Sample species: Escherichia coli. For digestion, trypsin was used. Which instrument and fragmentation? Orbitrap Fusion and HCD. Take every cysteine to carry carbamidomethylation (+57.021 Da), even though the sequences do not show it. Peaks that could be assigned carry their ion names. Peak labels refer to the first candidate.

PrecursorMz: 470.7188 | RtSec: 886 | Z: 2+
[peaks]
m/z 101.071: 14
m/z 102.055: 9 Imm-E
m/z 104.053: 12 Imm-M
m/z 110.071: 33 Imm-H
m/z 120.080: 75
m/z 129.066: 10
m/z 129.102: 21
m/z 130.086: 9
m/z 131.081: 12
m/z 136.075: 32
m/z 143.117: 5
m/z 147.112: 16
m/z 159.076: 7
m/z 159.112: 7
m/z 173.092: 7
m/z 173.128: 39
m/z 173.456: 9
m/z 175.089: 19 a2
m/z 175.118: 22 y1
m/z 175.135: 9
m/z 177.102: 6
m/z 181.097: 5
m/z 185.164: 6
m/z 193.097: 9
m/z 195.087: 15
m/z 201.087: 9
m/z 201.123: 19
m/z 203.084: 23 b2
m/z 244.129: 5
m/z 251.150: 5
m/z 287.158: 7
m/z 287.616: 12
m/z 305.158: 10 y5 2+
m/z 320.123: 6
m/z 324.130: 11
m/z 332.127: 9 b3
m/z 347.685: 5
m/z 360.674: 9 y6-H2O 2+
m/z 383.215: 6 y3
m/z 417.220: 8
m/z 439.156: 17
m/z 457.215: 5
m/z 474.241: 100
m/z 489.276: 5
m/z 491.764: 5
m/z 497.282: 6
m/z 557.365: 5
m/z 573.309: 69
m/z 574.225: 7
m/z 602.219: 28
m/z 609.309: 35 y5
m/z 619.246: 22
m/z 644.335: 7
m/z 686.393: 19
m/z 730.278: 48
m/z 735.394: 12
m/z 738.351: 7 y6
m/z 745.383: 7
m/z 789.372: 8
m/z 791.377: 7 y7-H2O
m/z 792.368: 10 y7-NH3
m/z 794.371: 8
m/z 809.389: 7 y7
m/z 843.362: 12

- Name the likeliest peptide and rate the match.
  MAEPEAHR (confidence 0.98)

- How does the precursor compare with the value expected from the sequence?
  The calculated m/z is 470.7189, so the error is -0.2 ppm.

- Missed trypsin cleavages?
  Missed cleavages: none.

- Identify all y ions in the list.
  y1, y3, y5, y6 and y7.